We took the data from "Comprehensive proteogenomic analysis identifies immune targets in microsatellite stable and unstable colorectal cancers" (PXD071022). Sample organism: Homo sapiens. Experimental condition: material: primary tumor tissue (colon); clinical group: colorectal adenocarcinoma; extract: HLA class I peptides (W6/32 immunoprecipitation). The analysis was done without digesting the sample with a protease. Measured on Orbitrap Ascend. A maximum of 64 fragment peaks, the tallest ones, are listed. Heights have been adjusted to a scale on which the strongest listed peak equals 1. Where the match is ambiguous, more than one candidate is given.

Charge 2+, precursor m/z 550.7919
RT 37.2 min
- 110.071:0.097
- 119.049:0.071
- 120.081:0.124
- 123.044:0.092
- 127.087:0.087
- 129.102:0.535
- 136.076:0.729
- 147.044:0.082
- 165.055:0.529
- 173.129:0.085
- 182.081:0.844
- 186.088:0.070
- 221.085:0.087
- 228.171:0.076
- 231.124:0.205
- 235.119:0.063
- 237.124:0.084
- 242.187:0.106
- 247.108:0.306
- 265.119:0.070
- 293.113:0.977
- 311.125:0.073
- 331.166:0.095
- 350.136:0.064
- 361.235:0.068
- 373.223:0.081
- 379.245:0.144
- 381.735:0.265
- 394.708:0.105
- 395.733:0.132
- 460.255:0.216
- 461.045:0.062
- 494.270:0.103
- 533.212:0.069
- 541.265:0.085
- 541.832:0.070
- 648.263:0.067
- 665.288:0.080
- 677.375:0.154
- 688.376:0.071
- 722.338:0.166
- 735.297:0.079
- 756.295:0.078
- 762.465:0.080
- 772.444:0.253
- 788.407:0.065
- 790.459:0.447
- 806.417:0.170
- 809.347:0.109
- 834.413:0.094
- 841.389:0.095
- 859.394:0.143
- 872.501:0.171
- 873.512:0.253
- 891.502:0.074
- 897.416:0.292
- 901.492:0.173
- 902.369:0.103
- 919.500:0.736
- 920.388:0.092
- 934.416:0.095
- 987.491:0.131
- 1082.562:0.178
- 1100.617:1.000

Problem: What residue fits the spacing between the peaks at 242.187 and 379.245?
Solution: Difference 137.058, in line with histidine (H) (residue mass 137.059).

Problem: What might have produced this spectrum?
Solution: IKHPNSIEY (very high, 99%)

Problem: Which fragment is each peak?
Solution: H immonium at 110.07; Y immonium at 136.08; y1+ at 182.08; internal HP at 235.12; b2+ at 242.19; y2-H2O+ at 293.11; y2+ at 311.13; b3-H2O+ at 361.24; b3+ at 379.25; b7++ at 395.73; b8++ at 460.26; internal PNSIE at 541.27; b6+ at 677.38; y6+ at 722.34; a7+ at 762.47; b7-H2O+ at 772.44; b7+ at 790.46; y7-H2O+ at 841.39; y7+ at 859.39; a8+ at 891.50; b8-H2O+ at 901.49; b8+ at 919.50; y8+ at 987.49

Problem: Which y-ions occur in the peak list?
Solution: y1, y2, y6, y7 and y8.